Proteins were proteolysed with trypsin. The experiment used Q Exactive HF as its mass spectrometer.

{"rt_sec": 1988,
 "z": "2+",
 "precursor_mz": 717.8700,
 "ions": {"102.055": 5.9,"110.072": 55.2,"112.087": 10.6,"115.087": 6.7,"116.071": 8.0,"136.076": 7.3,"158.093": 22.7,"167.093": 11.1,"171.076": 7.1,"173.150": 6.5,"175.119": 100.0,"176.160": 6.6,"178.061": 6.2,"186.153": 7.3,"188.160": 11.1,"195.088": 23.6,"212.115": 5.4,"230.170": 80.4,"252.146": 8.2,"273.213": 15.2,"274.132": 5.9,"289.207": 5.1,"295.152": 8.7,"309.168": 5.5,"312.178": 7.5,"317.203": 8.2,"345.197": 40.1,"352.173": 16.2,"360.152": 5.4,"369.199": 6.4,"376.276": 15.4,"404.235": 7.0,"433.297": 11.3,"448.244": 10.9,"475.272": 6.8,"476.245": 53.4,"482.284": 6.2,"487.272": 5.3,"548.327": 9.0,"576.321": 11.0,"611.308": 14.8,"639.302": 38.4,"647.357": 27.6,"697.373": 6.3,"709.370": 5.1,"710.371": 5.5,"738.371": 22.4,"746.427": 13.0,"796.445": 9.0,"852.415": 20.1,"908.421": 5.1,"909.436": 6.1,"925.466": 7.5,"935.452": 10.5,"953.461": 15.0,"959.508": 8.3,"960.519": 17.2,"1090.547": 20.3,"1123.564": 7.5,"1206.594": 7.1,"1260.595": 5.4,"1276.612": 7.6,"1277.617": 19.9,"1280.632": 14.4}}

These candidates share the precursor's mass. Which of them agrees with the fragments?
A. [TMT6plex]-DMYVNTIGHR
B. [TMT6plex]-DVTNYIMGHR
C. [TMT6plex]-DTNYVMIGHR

A. b and y ions matched to peaks: 14 for A, 6 for B and 8 for C.

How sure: 90%
Annotated peaks: immonium H at 110.072 | immonium R-NH3 at 112.087 | immonium Y at 136.076 | y1-NH3 at 158.093 | int GH-CO at 167.093 | y1 at 175.119 | int GH at 195.088 | intact tag at 230.170 | y2-NH3 at 295.152 | y2 at 312.178 | a1 at 317.203 | b1 at 345.197 | y3-NH3 at 352.173 | y3 at 369.199 | a2 at 448.244 | y4 at 482.284 | a3 at 611.308 | b3 at 639.302 | y6 at 697.373 | a4 at 710.371 | b4 at 738.371 | y7 at 796.445 | b5 at 852.415 | a6 at 925.466 | b6-H2O at 935.452 | b6 at 953.461 | y8 at 959.508 | y9 at 1090.547 | b8 at 1123.564